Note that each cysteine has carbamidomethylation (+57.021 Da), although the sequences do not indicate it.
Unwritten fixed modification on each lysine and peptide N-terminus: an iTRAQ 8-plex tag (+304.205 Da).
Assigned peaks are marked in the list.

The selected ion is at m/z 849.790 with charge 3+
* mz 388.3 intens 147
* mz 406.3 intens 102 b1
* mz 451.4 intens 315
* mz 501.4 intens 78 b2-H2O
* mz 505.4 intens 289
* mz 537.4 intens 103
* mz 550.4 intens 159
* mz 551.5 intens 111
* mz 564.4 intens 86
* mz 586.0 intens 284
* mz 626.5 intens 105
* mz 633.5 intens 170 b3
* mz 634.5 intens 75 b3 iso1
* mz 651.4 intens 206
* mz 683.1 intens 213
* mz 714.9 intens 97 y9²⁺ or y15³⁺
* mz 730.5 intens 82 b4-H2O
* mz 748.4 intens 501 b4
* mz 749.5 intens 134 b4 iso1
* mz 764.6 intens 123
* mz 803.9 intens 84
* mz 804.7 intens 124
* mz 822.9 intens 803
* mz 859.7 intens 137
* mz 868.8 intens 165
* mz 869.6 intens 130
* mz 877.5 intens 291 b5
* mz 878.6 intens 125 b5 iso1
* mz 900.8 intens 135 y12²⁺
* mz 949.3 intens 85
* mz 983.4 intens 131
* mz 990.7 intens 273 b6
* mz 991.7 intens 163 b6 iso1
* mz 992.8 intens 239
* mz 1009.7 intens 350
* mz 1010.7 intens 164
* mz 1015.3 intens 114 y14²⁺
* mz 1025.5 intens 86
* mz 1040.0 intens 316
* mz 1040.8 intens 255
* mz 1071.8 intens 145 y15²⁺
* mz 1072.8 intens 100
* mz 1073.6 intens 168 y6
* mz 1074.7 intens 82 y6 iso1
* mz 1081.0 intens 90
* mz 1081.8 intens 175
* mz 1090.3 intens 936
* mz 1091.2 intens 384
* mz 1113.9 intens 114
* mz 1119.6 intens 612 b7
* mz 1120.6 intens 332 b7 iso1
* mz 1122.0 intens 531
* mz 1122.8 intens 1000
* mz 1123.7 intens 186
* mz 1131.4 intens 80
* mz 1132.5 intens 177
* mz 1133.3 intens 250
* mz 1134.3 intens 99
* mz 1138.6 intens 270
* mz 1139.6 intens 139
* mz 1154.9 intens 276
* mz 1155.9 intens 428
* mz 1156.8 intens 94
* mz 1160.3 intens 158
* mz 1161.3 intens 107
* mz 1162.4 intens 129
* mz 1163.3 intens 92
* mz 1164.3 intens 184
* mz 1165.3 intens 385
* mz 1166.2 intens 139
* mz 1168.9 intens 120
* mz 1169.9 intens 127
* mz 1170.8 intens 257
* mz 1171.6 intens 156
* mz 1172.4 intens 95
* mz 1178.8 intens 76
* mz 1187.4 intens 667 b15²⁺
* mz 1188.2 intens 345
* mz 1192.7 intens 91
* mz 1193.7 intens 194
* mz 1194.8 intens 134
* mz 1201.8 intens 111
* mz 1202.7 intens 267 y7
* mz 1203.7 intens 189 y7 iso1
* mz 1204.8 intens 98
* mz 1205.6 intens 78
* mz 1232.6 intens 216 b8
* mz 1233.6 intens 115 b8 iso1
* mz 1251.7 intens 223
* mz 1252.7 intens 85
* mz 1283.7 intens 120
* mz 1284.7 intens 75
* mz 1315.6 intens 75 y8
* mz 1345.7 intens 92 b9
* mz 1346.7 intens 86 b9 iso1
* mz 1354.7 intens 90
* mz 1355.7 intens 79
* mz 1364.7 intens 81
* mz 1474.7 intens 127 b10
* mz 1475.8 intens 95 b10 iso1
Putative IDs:
1) TLNDELEIIEGM[Oxidation]KFDR, 99%
Mods: oxidation on M12
Monoisotopic mass: 2546.3512 Da
Matched intensity: 28%
Backbone bonds with an ion: 11 of 15
Source protein: 60 kDa heat shock protein, mitochondrial (Hspd1, P63039)
Protein positions: 206-221
Precursor neutral mass: 2546.348 Da

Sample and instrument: The analysed material came from Rattus rattus. Conditions of this sample: material: INS-1E insulinoma cells; strain: INS-1E. Protein cleavage by trypsin. Measured on LTQ Orbitrap Velos (CID). Fragment masses are of low resolution, good to about 0.5 m/z.